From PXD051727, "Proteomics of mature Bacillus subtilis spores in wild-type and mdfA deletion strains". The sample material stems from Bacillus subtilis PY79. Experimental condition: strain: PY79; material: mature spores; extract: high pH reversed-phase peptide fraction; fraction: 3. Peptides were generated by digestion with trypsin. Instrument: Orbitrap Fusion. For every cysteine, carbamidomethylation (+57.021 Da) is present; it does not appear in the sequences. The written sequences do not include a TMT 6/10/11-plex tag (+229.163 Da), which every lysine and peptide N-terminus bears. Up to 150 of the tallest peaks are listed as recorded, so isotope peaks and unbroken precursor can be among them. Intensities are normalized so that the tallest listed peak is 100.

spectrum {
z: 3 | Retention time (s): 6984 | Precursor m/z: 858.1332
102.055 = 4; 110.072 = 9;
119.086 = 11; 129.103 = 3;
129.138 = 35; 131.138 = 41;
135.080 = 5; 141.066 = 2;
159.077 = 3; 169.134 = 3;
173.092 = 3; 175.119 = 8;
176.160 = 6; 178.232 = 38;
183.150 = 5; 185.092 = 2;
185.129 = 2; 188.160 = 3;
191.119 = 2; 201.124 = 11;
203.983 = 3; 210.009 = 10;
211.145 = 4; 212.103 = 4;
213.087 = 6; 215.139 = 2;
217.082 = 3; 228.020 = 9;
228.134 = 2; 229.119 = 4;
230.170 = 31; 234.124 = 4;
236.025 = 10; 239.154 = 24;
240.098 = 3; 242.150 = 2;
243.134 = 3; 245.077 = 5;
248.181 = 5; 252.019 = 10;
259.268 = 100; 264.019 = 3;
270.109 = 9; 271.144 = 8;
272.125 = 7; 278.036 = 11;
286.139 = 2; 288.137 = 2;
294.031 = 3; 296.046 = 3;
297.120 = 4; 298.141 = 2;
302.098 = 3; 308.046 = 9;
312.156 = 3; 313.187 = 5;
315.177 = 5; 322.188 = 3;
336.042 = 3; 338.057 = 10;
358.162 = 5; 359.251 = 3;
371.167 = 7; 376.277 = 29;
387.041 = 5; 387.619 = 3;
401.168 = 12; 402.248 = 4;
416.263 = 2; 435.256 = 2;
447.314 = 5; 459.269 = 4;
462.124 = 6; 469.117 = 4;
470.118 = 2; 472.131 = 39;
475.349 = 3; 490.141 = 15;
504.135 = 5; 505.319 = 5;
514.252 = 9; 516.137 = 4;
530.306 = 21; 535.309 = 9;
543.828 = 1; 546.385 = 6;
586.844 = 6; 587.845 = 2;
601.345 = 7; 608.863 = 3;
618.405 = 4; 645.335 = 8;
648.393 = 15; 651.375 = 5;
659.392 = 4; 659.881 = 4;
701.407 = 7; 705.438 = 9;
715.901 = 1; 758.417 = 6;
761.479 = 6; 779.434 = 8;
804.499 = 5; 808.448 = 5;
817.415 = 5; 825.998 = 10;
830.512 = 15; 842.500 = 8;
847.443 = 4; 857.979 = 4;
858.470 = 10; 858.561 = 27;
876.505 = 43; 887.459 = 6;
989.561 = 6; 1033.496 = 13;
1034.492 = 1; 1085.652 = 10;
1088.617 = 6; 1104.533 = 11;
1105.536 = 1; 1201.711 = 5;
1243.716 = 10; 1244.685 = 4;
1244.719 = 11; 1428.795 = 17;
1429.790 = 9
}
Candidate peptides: {"GTFIIDPDGVIQTVEIN(deam)AGGIGR": "fairly high, 90%"}
Mass error: +1.2 ppm; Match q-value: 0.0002; Measured neutral mass: 2571.378 Da
Fragment annotation:
102.055 imm. E
129.138 reporter
131.138 reporter
175.119 y1
230.170 intact tag
402.248 y4
459.269 y5
530.306 y6
535.309 b3
645.335 y7
648.393 b4
758.417 y8
761.479 b5
876.505 b6
887.459 y9
1244.685 b10